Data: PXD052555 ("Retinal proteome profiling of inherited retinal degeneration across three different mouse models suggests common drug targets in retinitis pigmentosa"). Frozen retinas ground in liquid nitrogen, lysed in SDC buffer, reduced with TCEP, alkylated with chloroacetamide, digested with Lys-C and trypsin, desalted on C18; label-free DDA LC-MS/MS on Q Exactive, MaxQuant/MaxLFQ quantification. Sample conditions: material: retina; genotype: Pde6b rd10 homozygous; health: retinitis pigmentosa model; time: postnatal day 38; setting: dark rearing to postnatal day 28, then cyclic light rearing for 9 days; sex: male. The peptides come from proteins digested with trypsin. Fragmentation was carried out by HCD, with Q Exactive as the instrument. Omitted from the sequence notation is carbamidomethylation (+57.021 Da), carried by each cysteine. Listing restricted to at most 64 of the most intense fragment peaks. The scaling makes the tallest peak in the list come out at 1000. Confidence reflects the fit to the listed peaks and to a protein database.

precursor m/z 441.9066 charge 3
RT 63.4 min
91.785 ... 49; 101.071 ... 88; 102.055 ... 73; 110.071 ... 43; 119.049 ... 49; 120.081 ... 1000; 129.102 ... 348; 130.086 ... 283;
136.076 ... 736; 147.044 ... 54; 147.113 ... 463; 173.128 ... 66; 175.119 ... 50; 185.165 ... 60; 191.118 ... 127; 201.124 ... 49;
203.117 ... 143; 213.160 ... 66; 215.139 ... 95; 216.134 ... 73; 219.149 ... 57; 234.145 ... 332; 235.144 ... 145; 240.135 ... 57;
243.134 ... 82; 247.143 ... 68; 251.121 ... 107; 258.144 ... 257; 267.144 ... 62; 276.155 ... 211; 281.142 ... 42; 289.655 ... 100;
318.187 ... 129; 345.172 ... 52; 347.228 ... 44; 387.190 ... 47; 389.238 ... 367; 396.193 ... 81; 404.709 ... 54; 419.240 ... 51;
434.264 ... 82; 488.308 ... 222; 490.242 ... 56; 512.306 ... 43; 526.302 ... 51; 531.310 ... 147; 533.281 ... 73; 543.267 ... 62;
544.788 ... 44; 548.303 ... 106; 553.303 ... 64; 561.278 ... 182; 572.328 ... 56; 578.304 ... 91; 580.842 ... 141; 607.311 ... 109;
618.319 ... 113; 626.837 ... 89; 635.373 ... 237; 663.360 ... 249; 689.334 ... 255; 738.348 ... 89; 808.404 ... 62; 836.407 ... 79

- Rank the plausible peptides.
  1. AFRGEQFVLEK (almost certain)

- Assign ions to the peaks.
  m/z 147.113: y1
m/z 276.155: y2
m/z 389.238: y3
m/z 488.308: y4
m/z 635.373: y5
m/z 553.303: y9^2
m/z 626.837: y10^2
m/z 561.278: b5
m/z 281.142: b5^2
m/z 689.334: b6
m/z 345.172: b6^2
m/z 836.407: b7
m/z 129.102: y1-H2O
m/z 130.086: y1-NH3
m/z 258.144: y2-H2O
m/z 544.788: y9-NH3^2
m/z 618.319: y10-NH3^2
m/z 543.267: b5-H2O
m/z 191.118: a2
m/z 533.281: a5
m/z 808.404: a7
m/z 185.165: internal VL-CO
m/z 213.160: internal VL
m/z 215.139: internal LE-CO
m/z 219.149: internal FV-CO
m/z 243.134: internal LE
m/z 247.143: internal FV
m/z 490.242: internal FRGE
m/z 101.071: Q immonium
m/z 102.055: E immonium
m/z 120.081: F immonium
Likely co-fragmented peptide: YVRPFLNSISK, 3+, precursor 441.92. Ions: y2 234.145, y3 347.228, b3 419.240, y4 434.264, y5 548.303, b5 663.360